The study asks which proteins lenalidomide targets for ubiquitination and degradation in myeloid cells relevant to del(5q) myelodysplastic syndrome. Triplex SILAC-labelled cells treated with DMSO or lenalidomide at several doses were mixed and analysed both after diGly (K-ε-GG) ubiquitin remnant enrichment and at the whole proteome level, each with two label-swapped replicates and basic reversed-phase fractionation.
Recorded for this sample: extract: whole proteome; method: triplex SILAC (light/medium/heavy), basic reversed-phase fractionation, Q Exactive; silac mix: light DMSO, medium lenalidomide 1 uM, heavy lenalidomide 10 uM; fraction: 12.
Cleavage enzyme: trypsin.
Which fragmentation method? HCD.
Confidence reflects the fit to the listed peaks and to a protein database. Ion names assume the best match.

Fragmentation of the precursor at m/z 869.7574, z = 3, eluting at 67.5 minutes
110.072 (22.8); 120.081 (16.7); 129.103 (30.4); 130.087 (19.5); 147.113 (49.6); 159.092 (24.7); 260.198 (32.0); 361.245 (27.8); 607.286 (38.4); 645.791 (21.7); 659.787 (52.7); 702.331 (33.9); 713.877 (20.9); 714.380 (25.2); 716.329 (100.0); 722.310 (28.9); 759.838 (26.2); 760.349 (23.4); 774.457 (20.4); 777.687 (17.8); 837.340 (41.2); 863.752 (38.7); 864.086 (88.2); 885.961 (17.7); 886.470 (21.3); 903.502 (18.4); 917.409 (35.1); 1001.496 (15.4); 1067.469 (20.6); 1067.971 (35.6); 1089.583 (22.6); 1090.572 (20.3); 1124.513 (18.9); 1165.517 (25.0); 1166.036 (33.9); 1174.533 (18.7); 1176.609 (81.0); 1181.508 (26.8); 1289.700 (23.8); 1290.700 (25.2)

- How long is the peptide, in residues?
  Residues: 21.

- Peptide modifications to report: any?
  Negative.

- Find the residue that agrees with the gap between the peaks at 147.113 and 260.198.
  Taking the difference yields 113.085, in agreement with leucine or isoleucine (L/I), residue mass 113.084.

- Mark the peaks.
  147.113 → y1 +K
260.198 → y2 +I
361.245 → y3 +T
774.457 → y6 +WNL
903.502 → y7 +E
1089.583 → y8 +W
1176.609 → y9 +S
1289.700 → y10 +L
713.877 → y11²⁺ +H
885.961 → y14²⁺ +KTD
607.286 → b5
722.310 → b6 +D
837.340 → b7 +D
1181.508 → b10 +KTD
659.787 → b11²⁺ +H
716.329 → b12²⁺ +L
759.838 → b13²⁺ +S
917.409 → b15²⁺ +WE
1067.469 → b17²⁺ +WN
1174.533 → b19²⁺ +LT
129.103 → y1-H2O
130.087 → y1-NH3
886.470 → y7-NH3
1165.517 → b19-H2O²⁺
1166.036 → b19-NH3²⁺
863.752 → parent-H2O³⁺
864.086 → parent-NH3³⁺
110.072 → Imm-H
120.081 → Imm-F
159.092 → Imm-W
714.380 → y11²⁺ isotope
1067.971 → b17²⁺ isotope
1290.700 → y10 isotope

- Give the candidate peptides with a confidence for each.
  #1 SRFTDDDKTDHLSWEWNLTIK 99%

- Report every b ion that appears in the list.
  b5, b6, b7, b10, b11, b12, b13, b15, b17 and b19.

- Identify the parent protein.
  Rho GDP-dissociation inhibitor 1 (ARHGDIA, P52565), residues 179 to 199.